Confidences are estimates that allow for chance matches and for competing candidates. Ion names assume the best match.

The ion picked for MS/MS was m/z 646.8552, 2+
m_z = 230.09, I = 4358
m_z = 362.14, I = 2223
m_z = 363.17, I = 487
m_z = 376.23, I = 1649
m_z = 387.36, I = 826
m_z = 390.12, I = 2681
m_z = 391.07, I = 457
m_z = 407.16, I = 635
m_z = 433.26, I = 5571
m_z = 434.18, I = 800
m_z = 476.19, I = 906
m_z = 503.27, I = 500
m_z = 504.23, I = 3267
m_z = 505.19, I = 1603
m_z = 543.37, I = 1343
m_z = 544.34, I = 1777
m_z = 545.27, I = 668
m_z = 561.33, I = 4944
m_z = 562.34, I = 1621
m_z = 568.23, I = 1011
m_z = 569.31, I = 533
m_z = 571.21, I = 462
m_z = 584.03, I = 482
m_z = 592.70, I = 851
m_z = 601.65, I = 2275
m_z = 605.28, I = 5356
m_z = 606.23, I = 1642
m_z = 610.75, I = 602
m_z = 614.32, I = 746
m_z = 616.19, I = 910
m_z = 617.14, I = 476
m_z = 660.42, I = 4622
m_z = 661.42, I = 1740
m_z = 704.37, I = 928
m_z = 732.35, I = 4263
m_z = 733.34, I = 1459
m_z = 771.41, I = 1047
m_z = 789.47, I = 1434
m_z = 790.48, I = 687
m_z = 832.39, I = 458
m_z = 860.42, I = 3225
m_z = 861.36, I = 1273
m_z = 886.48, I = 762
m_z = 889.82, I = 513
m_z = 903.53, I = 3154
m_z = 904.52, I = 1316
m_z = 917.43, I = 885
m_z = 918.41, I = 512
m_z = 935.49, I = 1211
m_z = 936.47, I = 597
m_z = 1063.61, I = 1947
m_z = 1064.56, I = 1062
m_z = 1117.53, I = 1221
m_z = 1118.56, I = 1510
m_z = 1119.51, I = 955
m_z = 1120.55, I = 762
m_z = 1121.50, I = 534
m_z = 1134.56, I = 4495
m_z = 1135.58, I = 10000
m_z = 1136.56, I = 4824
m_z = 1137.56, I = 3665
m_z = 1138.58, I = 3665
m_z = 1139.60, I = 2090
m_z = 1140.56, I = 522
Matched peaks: {"y1 +K[TMT6plex]": 376.23, "y2 +G": 433.26, "y3 +Q": 561.33, "y4 +V": 660.42, "y5 +E": 789.47, "y6 +N": 903.53, "b1 +[TMT6plex]-C[Carbamidomethyl]": 390.12, "b2 +N": 504.23, "b4 +EV": 732.35, "b5 +Q": 860.42, "b6 +G": 917.43, "y3-H2O": 543.37, "y3-NH3": 544.34, "y5-H2O": 771.41, "y6-NH3": 886.48, "b3-NH3": 616.19, "a1": 362.14, "a2": 476.19, "a3": 605.28, "a4": 704.37, "a5": 832.39, "b1 isotope": 391.07, "y2 isotope": 434.18, "y3-NH3 isotope": 545.27, "y3 isotope": 562.34, "b3-NH3 isotope": 617.14, "y4 isotope": 661.42, "b4 isotope": 733.34, "y5 isotope": 790.48, "b5 isotope": 861.36, "y6 isotope": 904.52, "b6 isotope": 918.41}
Likeliest peptide: [TMT6plex]-C[Carbamidomethyl]NEVQGK[TMT6plex]
Est. probability: 99%
Modified residues: a TMT 6/10/11-plex tag on the N-terminus, carbamidomethylation on C1 and a TMT 6/10/11-plex tag on K7 | Theoretical neutral mass: 1291.6960 Da | Error: -0.1 ppm | Bonds covered: 6 of 6 | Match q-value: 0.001

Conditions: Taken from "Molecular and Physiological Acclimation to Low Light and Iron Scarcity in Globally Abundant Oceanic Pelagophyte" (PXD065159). Source organism: Pelagomonas calceolata. Sample details: strain: CCMP1756; material: cells; medium: Aquil synthetic seawater; mixed conditions: iron replete, deplete and resupply at high and low light, day and night, plus pooled reference; fraction: 4. Protein digestion was performed with trypsin. The peptide ions were fragmented by CID; the mass spectrometer was LTQ Orbitrap Velos. The fragment scans are low resolution (about ±0.5 m/z).